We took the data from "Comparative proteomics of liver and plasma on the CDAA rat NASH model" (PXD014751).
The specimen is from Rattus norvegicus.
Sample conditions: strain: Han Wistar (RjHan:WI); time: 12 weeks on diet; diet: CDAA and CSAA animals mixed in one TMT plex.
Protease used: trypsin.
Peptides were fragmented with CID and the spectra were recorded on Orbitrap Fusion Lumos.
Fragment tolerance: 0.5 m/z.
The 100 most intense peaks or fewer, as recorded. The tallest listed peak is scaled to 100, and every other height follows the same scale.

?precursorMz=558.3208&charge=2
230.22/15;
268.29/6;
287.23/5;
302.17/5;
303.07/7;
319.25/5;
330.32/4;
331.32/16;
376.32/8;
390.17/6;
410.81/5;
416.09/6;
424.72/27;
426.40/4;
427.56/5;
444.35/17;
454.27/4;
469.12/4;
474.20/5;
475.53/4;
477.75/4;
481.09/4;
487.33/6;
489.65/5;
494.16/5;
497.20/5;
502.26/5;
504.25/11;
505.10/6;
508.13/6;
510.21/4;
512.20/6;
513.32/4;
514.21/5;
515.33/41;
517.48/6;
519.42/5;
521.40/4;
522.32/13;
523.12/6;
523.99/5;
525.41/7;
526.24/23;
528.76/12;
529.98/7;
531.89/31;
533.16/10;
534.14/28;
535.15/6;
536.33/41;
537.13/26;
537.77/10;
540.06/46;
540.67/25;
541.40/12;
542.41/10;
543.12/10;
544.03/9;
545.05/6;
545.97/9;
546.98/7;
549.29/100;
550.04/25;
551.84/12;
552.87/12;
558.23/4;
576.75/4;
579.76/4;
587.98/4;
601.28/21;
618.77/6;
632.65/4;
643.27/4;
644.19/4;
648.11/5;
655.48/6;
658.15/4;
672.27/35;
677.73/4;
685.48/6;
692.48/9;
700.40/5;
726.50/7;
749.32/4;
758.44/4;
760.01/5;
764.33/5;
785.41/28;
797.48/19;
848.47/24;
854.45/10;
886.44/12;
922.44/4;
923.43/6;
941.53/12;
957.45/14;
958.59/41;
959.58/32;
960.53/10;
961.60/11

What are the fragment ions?
319.25 y3 +GSR, 390.17 y4 +A, 504.25 y5 +N, 601.28 y6 +P, 672.27 y7 +A, 785.41 y8 +I, 331.32 b1 +[TMT6plex]-T, 444.35 b2 +I, 515.33 b3 +A, 726.50 b5 +PN, 797.48 b6 +A, 854.45 b7 +G, 941.53 b8 +S, 302.17 y3-NH3, 923.43 b8-H2O, 487.33 a3, 549.29 parent-H2O++

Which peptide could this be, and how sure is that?
[TMT6plex]-TIAPNAGSR (confidence 0.99)

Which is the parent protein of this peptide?
Peroxisomal multifunctional enzyme type 2 (Hsd17b4, P97852), residues 191 to 199.

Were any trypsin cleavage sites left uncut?
None.

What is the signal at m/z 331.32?
The annotation at m/z 331.32 is b1, which stands for the first residue (T), charge 1+.